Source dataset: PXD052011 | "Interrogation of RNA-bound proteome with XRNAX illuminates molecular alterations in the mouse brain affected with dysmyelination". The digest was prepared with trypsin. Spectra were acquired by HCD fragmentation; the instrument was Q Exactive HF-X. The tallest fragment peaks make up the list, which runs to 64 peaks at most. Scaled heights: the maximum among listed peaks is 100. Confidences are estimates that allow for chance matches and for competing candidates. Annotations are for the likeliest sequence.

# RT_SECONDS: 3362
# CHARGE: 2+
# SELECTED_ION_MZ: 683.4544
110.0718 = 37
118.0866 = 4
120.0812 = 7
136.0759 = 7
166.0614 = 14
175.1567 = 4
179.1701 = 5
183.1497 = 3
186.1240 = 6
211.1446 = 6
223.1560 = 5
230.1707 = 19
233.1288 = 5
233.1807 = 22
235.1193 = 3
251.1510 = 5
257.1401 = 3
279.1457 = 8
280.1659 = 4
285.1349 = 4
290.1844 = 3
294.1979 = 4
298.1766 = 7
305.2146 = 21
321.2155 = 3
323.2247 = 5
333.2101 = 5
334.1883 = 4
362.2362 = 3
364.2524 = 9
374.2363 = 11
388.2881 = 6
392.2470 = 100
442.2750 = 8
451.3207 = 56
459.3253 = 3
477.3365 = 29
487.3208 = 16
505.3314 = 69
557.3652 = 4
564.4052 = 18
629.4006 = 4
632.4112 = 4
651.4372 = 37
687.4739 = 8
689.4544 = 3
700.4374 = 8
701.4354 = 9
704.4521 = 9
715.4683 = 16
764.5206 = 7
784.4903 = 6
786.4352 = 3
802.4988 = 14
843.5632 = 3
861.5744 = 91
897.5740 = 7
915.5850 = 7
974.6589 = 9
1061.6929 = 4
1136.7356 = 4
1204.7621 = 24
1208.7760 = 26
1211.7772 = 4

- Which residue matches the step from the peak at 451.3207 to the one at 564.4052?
  Spacing 113.0845 -> leucine or isoleucine (L/I), residue mass 113.0841.

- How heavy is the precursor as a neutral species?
  1364.894 Da, which is the difference m/z − 1.00728 multiplied by 2.

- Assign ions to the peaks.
  y1 +K[TMTpro]	451.3207
y2 +I	564.4052
y3 +S	651.4372
y4 +L	764.5206
y5 +P	861.5744
y6 +I	974.6589
b1 +[TMTpro]-S	392.2470
b2 +I	505.3314
b4 +PL	715.4683
b5 +S	802.4988
b6 +I	915.5850
y5-H2O	843.5632
b2-H2O	487.3208
b5-H2O	784.4903
b6-H2O	897.5740
a1	364.2524
a2	477.3365
a4	687.4739
int. IP-CO	183.1497
int. IP	211.1446
int. PLS-H2O	280.1659
int. PLS	298.1766
intact tag	305.2146

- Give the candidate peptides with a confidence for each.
  [TMTpro]-SIPLSIK[TMTpro]
Confidence in the match: firm

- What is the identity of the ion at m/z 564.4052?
  The ion y2 accounts for m/z 564.4052: the last 2 residues (IK), charge 1+.

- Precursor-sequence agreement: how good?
  Error +4.0 ppm vs. calculated m/z 683.4517.

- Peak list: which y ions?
  y1, y2, y3, y4, y5 and y6.

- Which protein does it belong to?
  (E3-independent) E2 ubiquitin-conjugating enzyme UBE2O (Ube2o, Q6ZPJ3), residues 510 to 516.